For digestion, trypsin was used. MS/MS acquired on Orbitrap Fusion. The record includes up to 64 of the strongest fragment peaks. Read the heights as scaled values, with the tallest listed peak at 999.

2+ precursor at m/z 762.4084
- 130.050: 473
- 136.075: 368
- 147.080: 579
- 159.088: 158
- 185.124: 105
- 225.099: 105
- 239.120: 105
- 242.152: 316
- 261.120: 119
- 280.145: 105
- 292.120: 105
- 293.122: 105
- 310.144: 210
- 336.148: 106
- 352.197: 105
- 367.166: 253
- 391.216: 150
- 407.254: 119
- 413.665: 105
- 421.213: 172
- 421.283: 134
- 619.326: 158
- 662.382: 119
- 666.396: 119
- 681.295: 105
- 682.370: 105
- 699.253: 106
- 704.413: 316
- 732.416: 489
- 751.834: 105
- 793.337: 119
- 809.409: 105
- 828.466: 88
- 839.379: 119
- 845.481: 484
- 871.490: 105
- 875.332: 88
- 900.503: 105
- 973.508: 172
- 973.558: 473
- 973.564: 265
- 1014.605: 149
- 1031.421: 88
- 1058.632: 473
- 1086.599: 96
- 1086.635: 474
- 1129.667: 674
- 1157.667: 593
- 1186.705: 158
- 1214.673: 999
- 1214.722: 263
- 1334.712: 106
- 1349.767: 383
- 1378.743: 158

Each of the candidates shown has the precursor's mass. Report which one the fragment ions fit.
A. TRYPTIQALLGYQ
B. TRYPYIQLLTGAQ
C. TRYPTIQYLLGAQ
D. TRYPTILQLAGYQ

Selected: D, TRYPTILQLAGYQ.

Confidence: 99%
Explained peaks: {"130.050": "y1-17", "136.075": "immonium Y", "147.080": "y1", "242.152": "int(LQ)", "310.144": "y2", "367.166": "y3", "421.213": "b3", "619.326": "b5", "704.413": "a6", "732.416": "b6", "828.466": "b7-17", "845.481": "b7", "973.558": "b8", "1086.599": "y10-17", "1086.635": "b9", "1157.667": "b10", "1186.705": "a11", "1214.673": "b11"}